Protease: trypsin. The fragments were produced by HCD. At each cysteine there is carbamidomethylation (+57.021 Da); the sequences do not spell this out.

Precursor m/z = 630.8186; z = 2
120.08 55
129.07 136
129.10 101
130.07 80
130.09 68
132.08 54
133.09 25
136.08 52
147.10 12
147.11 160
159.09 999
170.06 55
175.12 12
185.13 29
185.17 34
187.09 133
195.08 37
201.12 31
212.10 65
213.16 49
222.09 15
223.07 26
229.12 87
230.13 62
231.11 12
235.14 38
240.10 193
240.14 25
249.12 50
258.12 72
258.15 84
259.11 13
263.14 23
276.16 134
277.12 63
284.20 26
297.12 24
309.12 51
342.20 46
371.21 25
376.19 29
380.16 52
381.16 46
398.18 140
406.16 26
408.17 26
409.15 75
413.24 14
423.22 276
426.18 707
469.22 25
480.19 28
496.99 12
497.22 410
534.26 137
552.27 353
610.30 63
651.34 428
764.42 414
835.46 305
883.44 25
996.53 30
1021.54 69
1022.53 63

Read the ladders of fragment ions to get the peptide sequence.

The precursor m/z of 630.8186 at charge 2+ translates to a neutral mass of 1259.623 Da.

Start at 19.018 (water plus a proton) and follow the y series from the C-terminus:
y1 147.11: +128.09 = K
y2 276.16: +129.05 = E
y3 423.22: +147.06 = F
y4 552.27: +129.05 = E
y5 651.34: +99.07 = V
y6 764.42: +113.08 = L/I
y7 835.46: +71.04 = A
y8 1021.54: +186.08 = W
Interval from the last y ion to the full peptide (MH+): 239.09 = residues left unassigned

Take a proton (1.007) as the start and read the b series from the N-terminus:
b(n) 240.10: +239.09 = residues left unassigned
b(n) 426.18: +186.08 = W
b(n) 497.22: +71.04 = A
b(n) 610.30: +113.08 = L/I

The steps fix <gap 239.09>WALVEFEK, where a mass stands for residues that they leave open. Each L may be isoleucine.

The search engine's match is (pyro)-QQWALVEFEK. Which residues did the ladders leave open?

The gap of 239.09 is (pyro)-QQ, calculated 239.091.
Its calculated mass is 1259.619 Da, and the precursor gives 1259.623.

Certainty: near certain
Peak labels:
* 120.08 = immonium F
* 129.10 = y1-H2O
* 130.09 = y1-NH3
* 147.11 = y1
* 159.09 = immonium W
* 185.13 = int AL
* 185.17 = int LV-CO
* 201.12 = int VE-CO
* 212.10 = a2
* 213.16 = int LV
* 222.09 = b2-H2O
* 223.07 = b2-NH3
* 229.12 = int VE
* 230.13 = int WA-CO
* 240.10 = b2
* 249.12 = int EF-CO
* 258.12 = int WA
* 258.15 = y2-H2O
* 259.11 = int EF-H2O
* 276.16 = y2
* 277.12 = int EF
* 284.20 = int ALV
* 342.20 = int LVE
* 371.21 = int WAL
* 376.19 = int VEF
* 398.18 = a3
* 406.16 = int EFE
* 408.17 = b3-H2O
* 409.15 = b3-NH3
* 413.24 = int ALVE
* 423.22 = y3
* 426.18 = b3
* 469.22 = a4
* 480.19 = b4-NH3
* 497.22 = b4
* 534.26 = y4-H2O
* 552.27 = y4
* 610.30 = b5
* 651.34 = y5
* 764.42 = y6
* 835.46 = y7
* 1021.54 = y8